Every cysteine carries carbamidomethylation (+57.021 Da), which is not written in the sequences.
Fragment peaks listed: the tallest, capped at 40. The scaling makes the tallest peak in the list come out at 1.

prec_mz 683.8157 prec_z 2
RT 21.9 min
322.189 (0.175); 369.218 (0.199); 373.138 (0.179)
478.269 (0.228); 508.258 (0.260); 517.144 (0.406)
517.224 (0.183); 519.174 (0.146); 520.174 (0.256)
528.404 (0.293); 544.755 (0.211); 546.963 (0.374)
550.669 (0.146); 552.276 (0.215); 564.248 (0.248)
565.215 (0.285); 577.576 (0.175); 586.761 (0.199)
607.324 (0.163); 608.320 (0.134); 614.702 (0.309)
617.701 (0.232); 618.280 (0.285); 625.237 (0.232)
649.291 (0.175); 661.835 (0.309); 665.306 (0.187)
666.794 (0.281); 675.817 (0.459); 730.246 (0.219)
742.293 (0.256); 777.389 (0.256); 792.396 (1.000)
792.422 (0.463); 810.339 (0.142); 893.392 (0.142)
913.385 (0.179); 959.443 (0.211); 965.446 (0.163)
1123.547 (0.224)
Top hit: NEETTGQVADFR (confidence 0.99)
Modifications: none
Chemical formula: C56H87N17O23
Theoretical neutral mass: 1365.6161 Da
Source protein: 4-hydroxyphenylpyruvate dioxygenase (CCNA_02616, A0A0H3CB33)
Protein positions: 61-72
Specificity: one end was not made by the enzyme
Fragment matches: 618.280: y11-NH3^2; 508.258: y4; 1123.547: y10; 373.138: b3; 322.189: y2; 607.324: y5

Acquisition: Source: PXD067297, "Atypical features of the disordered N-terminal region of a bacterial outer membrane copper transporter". The sample is from Caulobacter vibrioides NA1000. Caulobacter vibrioides strains with mutated or truncated PcoB (outer membrane copper transporter) and PcoA were compared by proteomics of periplasmic/outer membrane fractions. The study asks how the PcoB N-terminal domain affects PcoA and PcoB abundance and stability. Sample conditions: strain: NA1000; medium: PYE. Cleavage enzyme: trypsin. Measurements were performed with timsTOF Pro as the instrument.